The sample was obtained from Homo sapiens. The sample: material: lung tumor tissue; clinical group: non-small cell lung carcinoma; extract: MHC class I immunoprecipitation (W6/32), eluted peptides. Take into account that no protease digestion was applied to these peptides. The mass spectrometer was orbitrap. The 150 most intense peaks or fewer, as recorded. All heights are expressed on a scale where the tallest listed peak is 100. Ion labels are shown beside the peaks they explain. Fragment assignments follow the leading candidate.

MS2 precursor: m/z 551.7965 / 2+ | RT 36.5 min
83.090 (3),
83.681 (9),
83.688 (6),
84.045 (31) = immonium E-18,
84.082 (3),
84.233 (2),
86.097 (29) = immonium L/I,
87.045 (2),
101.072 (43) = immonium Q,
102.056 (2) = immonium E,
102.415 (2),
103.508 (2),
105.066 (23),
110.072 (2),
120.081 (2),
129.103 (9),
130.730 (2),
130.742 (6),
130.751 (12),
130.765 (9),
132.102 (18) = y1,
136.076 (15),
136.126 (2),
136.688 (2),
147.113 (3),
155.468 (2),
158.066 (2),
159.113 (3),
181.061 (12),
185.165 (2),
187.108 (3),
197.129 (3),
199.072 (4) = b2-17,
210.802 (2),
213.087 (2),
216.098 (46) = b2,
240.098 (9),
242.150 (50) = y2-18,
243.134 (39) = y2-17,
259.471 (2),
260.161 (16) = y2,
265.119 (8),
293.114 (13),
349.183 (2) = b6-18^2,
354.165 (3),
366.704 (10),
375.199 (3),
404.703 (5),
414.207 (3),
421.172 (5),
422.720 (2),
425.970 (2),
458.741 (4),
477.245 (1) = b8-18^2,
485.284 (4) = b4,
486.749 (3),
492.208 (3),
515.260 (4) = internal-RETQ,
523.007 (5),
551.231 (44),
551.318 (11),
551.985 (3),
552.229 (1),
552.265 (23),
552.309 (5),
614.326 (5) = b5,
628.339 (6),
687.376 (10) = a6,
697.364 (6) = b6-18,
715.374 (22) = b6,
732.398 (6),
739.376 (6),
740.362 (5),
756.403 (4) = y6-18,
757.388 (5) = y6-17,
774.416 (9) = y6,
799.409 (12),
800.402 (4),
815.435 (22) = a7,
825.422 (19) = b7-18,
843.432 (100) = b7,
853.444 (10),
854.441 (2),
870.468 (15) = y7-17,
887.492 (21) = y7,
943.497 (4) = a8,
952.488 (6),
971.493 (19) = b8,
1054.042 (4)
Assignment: SQIRETQQL
Certainty: almost certain
Modified residues: none; Calculated monoisotopic mass: 1101.5778 Da; Precursor mass error: +0.6 ppm; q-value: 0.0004; Protein's organism: Homo sapiens